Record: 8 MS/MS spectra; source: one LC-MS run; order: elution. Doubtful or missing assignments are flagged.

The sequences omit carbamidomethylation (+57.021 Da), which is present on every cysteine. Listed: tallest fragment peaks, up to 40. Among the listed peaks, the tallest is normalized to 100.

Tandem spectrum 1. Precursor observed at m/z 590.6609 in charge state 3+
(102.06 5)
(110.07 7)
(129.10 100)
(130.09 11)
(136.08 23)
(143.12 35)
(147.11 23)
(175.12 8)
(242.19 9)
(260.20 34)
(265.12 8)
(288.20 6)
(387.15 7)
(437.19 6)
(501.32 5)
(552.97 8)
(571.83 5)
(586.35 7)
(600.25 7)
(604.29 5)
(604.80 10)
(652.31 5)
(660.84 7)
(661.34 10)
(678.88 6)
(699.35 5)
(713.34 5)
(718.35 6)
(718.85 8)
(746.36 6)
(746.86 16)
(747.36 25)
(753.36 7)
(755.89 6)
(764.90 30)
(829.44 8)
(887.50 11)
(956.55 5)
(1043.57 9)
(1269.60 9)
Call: LKGDVDVSGPKLEGDIK (prob. 85%)
Elemental formula: C77H132N20O27 | Calculated mass: 1768.9571 Da | Taxon: Homo sapiens | Neutral mass: 1768.961 Da
Assignments:
147.11	y1
260.20	y2
956.55	y9
1043.57	y10
571.83	y11(2+)
678.88	y13(2+)
764.90	y15(2+)
552.97	y16(3+)
242.19	b2
755.89	b15(2+)
129.10	y1-H2O
130.09	y1-NH3
387.15	GDVD internal
102.06	imm(E)

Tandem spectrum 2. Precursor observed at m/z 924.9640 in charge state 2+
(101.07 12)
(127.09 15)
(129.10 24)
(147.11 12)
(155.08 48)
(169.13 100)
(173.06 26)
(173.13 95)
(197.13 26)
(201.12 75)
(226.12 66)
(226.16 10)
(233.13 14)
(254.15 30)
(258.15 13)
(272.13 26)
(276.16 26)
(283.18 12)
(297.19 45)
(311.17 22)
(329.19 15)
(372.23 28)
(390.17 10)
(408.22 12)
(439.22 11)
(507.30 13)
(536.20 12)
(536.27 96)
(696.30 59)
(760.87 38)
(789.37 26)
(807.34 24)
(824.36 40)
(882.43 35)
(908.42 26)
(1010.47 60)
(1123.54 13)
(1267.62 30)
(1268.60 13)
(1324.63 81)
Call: TVAGPVGGSLSVQCPYEK (prob. 99%)
Elemental formula: C80H129N21O27S | Calculated mass: 1847.9087 Da | Taxon: Homo sapiens | Neutral mass: 1847.913 Da
Assignments:
147.11	y1
276.16	y2
439.22	y3
536.27	y4
696.30	y5
824.36	y6
1010.47	y8
1123.54	y9
1267.62	y11
1324.63	y12
760.87	y14(2+)
201.12	b2
129.10	y1-H2O
258.15	y2-H2O
807.34	y6-NH3
254.15	b3-H2O
311.17	b4-H2O
408.22	b5-H2O
507.30	b6-H2O
173.13	a2
127.09	GP-CO internal
155.08	GP internal
169.13	PV-CO internal
197.13	PV internal
226.12	AGP internal
390.17	PYE internal
101.07	imm(Q)

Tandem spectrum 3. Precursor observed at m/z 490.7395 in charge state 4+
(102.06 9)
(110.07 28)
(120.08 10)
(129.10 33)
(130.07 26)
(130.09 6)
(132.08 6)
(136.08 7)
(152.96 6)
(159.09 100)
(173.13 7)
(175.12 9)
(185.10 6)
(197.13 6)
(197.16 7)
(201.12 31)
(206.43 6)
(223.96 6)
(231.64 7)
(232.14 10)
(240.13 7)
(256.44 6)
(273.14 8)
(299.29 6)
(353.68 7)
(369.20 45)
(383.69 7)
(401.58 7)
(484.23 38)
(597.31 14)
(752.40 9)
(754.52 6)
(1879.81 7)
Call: [Gln->pyro-Glu]-QKLHTDDELNWLDHGR (prob. 90%)
Elemental formula: C85H126N26O28 | Calculated mass: 1958.9235 Da | Taxon: Homo sapiens | Neutral mass: 1958.929 Da
Assignments:
175.12	y1
232.14	y2
369.20	y3
185.10	y3(2+)
484.23	y4
597.31	y5
240.13	b2
353.68	b6(2+)
383.69	y6-NH3(2+)
102.06	imm(E)
110.07	imm(H)
159.09	imm(W)

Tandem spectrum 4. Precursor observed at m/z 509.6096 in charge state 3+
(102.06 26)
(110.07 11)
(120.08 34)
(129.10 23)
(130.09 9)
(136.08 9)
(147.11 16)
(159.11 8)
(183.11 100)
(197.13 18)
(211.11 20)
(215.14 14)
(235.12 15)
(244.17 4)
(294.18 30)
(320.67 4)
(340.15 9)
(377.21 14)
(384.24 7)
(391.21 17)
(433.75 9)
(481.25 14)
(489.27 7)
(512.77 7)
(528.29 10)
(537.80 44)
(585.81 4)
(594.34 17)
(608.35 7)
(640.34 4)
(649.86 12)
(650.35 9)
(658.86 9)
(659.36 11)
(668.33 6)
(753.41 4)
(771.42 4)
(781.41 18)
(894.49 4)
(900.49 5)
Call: [Gln->pyro-Glu]-QVEILNRYPHFK (prob. 99%)
Elemental formula: C72H107N19O18 | Calculated mass: 1525.8041 Da | Taxon: Homo sapiens | Neutral mass: 1525.807 Da
Assignments:
147.11	y1
294.18	y2
528.29	y4
481.25	y7(2+)
537.80	y8(2+)
594.34	y9(2+)
658.86	y10(2+)
211.11	b2
340.15	b3
129.10	y1-H2O
130.09	y1-NH3
650.35	y10-NH3(2+)
183.11	a2
235.12	PH internal
384.24	LNR internal
102.06	imm(E)
110.07	imm(H)
120.08	imm(F)
136.08	imm(Y)
659.36	y10(2+)+i

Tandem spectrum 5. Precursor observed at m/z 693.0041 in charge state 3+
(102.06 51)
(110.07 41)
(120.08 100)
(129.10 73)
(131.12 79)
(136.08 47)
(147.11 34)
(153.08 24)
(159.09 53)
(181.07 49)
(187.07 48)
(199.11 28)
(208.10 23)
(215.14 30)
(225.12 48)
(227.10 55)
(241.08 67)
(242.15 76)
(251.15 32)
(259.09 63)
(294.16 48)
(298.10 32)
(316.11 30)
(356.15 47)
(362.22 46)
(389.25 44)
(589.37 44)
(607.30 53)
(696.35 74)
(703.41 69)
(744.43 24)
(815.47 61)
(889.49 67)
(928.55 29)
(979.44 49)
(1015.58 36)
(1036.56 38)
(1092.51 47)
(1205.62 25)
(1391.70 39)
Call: IQEGEEPEEFWNSLGGKK (prob. 90%)
Elemental formula: C92H137N23O32 | Calculated mass: 2075.9800 Da | Taxon: Homo sapiens | Neutral mass: 2075.990 Da
Assignments:
147.11	y1
389.25	y4
589.37	y6
703.41	y7
889.49	y8
1036.56	y9
1391.70	y12
696.35	y12(2+)
242.15	b2
129.10	y1-H2O
225.12	b2-NH3
298.10	EGE-H2O internal
316.11	EGE internal
356.15	EEP internal
102.06	imm(E)
120.08	imm(F)
159.09	imm(W)

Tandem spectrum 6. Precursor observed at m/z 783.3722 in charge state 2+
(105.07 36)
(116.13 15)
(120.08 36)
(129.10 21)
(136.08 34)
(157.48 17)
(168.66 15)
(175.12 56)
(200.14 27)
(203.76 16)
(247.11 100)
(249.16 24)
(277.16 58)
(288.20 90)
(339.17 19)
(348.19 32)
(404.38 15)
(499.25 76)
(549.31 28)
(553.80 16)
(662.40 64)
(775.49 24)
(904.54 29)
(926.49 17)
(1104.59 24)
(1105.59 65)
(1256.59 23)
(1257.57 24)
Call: SCDGNQELLNFLR (prob. 90%)
Elemental formula: C65H104N20O23S | Calculated mass: 1564.7304 Da | Taxon: Homo sapiens | Neutral mass: 1564.730 Da
Assignments:
175.12	y1
288.20	y2
549.31	y4
662.40	y5
775.49	y6
904.54	y7
120.08	imm(F)

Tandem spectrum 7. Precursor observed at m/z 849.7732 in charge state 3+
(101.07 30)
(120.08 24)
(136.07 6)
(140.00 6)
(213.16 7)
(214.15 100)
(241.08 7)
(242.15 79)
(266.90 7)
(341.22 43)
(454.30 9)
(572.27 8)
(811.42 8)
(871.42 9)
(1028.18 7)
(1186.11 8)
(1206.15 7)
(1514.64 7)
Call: LQVWDTAGQERFKTITTAYYR (prob. 60%)
Neutral mass: 2546.298 Da
Assignments:
572.27	y4
242.15	b2
341.22	b3
871.42	b8
214.15	a2
101.07	imm(Q)
120.08	imm(F)
136.07	imm(Y)

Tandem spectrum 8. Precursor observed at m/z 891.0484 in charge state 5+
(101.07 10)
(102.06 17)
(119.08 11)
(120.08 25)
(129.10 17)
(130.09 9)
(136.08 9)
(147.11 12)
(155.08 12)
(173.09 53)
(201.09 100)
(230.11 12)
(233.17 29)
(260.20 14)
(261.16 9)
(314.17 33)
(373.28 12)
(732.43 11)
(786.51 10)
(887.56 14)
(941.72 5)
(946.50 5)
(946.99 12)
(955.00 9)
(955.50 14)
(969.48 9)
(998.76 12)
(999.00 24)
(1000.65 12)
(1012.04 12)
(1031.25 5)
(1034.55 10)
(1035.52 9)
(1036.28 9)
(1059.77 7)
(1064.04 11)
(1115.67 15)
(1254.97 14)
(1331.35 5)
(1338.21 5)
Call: AELFTQSCADLDKWLHGLESQIQSDDYGKDLTSVNILLK (prob. 90%)
Elemental formula: C196H308N50O66S | Calculated mass: 4450.2002 Da | Taxon: Homo sapiens | Neutral mass: 4450.206 Da
Assignments:
147.11	y1
260.20	y2
373.28	y3
786.51	y7
887.56	y8
1000.65	y9
1115.67	y10
732.43	y13(2+)
955.00	y17(2+)
201.09	b2
314.17	b3
129.10	y1-H2O
130.09	y1-NH3
946.50	y17-NH3(2+)
173.09	a2
230.11	TQ internal
233.17	LF-CO internal
261.16	LF internal
101.07	imm(Q)
102.06	imm(E)
120.08	imm(F)
136.08	imm(Y)
955.50	y17(2+)+i

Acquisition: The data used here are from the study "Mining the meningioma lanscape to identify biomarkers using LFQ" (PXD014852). The sample analysed here came from Homo sapiens. Recorded for this sample: material: brain tumor tissue; clinical group: meningioma. Digestion was done with trypsin. Instrument and fragmentation method: Q Exactive, HCD.